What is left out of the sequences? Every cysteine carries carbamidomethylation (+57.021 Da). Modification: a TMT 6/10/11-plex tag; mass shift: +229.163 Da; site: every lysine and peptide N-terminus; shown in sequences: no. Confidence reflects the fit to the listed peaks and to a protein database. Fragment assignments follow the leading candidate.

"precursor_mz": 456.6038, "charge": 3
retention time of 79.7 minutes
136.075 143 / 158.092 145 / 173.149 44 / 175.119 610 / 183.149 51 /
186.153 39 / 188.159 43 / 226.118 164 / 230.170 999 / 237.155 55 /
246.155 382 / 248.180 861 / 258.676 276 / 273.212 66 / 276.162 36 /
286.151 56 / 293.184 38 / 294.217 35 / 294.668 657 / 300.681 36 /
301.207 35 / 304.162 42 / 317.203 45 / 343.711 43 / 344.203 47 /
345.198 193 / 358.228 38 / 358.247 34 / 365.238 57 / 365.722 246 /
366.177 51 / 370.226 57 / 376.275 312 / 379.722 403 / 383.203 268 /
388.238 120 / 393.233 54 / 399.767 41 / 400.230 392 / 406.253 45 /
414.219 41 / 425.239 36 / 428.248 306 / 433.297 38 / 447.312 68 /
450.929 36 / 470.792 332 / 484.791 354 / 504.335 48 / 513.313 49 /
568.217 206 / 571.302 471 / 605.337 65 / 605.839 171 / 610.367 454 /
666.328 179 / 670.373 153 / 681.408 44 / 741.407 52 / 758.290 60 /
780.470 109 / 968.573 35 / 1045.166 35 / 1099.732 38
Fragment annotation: 158.092 y1-NH3; 175.119 y1; 226.118 internal PQ; 230.170 whole tag; 237.155 b2 2+; 286.151 y2-NH3; 294.668 b3 2+; 317.203 b1; 344.203 b4 2+; 379.722 b5 2+; 383.203 y3-NH3; 400.230 y3; 428.248 b6 2+; 450.929 parent-NH3 3+; 484.791 b7 2+; 513.313 y4; 571.302 b3-NH3; 610.367 y5; 670.373 b4-NH3; 681.408 y6; 741.407 b5-NH3; 780.470 y7; 968.573 b7
Proposed sequence: SRDVAPLPQR (confident, 99%)
Modified residues: only the fixed ones
Calculated monoisotopic mass: 1366.7884 Da
Explained intensity: 56%
Bond coverage: 8 of 9
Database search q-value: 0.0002
Protein match: Envoplakin (EVPL, Q92817)
Protein's organism: Homo sapiens
Measured neutral mass: 1366.790 Da
Order not fixed by the main ion series: P8-Q9

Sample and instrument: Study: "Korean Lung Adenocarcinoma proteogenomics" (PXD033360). Sample species: Homo sapiens. Conditions of this sample: material: lung tissue; clinical group: never-smoker lung adenocarcinoma without EGFR or ALK alteration; extract: tryptic peptides, high-pH reversed-phase fraction, global proteome; fraction: 4. Digestion protease: trypsin. The instrument was Q Exactive, and the fragmentation method was HCD.